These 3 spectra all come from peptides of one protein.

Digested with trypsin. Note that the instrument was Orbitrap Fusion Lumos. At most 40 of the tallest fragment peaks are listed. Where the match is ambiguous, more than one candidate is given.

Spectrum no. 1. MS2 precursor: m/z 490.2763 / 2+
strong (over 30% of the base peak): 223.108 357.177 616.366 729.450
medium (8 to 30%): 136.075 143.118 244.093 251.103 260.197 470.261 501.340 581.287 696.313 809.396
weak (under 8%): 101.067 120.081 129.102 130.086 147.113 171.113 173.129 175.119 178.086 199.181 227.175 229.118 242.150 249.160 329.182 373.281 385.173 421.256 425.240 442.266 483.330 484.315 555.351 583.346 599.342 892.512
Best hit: SYIDQLLK
P(correct): 99%
Other possibilities: none close
What each peak is:
223.108,a_2
729.450,y_6
357.177,internal IDQ
616.366,y_5
470.261,internal IDQL
136.075,imm Y
251.103,b_2
244.093,internal DQ
501.340,y_4
260.197,y_2
373.281,y_3
147.113,y_1
484.315,y_4-NH3
892.512,y_7
229.118,internal ID
129.102,y_1-H2O
130.086,y_1-NH3
483.330,y_4-H2O
199.181,internal LL-CO
227.175,internal LL
242.150,internal QL
599.342,y_5-NH3
Probably co-isolated: GIIDC[+57.0215]FVR/2 at m/z 490.25, with b_2 171.113, y_1 175.119, y_3 421.256, y_4 581.287, y_5 696.313, y_6 809.396

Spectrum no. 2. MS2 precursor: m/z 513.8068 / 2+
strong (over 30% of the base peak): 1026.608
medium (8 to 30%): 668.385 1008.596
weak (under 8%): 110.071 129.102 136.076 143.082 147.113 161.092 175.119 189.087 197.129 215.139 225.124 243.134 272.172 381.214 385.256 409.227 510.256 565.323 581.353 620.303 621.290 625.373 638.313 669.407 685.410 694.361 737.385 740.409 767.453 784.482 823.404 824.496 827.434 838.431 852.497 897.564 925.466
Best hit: ELVSGRPIR
P(correct): 99%
Other possibilities: none close
What each peak is:
1026.608,prec
668.385,y_6-NH3
215.139,a_2
897.564,y_8
767.453,y_7-NH3
175.119,y_1
243.134,b_2
784.482,y_7
824.496,a_8
685.410,y_6
581.353,y_5-NH3
852.497,b_8
385.256,y_3
225.124,b_2-H2O
Probably co-isolated: TSTVQESFK/2 at m/z 513.76, with y_1 147.113, b_2 189.087, y_3 381.214, y_4 510.256, y_5 638.313, y_6 737.385, y_7 838.431, y_8 925.466

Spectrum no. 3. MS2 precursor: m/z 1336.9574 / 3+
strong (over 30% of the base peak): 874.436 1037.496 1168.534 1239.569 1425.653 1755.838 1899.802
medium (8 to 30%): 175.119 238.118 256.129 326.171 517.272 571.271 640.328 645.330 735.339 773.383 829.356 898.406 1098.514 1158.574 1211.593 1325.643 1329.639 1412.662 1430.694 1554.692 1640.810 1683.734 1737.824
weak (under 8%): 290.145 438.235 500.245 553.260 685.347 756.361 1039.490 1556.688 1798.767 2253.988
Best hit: ETSLNLSLYHGNTPLDPGTVTDEEWAMYTQQNIDR
P(correct): 98%
Other possibilities: none close
What each peak is:
1239.569,y_10
1168.534,y_9
1037.496,y_8
1425.653,y_11
1755.838,b_16
874.436,y_7
1899.802,y_15
773.383,y_6
1737.824,b_16-H2O
1554.692,y_12
1683.734,y_13
175.119,y_1
1412.662,b_13-H2O
1430.694,b_13
645.330,y_5
1329.639,b_12
1640.810,b_15
571.271,b_10-NH3^2
517.272,y_4
326.171,internal PLD
1158.574,b_10
256.129,internal PGT
238.118,internal PGT-H2O
640.328,b_6-H2O
1798.767,y_14
2253.988,y_19
756.361,y_6-NH3
290.145,y_2
500.245,y_4-NH3

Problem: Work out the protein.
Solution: Tektin (g.24846, A0A1B6GLH9, Cuerna arida).

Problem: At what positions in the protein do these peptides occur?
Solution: ETSLNLSLYHGNTPLDPGTVTDEEWAMYTQQNIDR (202-236), ELVSGRPIR (240-248), SYIDQLLK (249-256).

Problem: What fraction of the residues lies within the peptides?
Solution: 13% of the sequence (52 out of 411 residues).